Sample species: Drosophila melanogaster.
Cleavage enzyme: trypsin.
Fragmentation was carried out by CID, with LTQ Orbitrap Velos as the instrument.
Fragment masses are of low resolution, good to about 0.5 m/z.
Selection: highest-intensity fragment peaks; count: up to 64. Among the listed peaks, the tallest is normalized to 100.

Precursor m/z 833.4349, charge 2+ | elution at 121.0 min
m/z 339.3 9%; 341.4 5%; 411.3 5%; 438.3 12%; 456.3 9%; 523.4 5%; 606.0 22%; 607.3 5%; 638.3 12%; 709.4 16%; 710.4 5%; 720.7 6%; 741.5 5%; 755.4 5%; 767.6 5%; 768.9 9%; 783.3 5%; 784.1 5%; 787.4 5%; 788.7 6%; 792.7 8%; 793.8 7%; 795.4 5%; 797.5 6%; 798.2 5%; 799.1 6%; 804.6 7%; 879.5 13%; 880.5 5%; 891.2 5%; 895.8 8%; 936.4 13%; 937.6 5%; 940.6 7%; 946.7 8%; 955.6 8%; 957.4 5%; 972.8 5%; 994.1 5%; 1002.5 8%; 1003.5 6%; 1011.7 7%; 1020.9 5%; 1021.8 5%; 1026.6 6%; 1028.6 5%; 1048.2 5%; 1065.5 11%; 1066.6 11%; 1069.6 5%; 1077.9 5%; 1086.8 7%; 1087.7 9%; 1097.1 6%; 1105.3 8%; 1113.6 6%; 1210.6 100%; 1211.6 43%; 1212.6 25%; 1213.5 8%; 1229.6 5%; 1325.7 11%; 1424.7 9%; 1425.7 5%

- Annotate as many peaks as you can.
  523.4 is y4 | 638.3 is y5 | 709.4 is y6 | 936.4 is y8 | 1065.5 is y9 | 1325.7 is y11 | 341.4 is b3 | 1028.6 is b9 | 940.6 is b8-17 | 1011.7 is b9-17 | 710.4 is y6 iso1 | 937.6 is y8 iso1

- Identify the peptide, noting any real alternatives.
  NLLIFENLADQGYR - high, 99%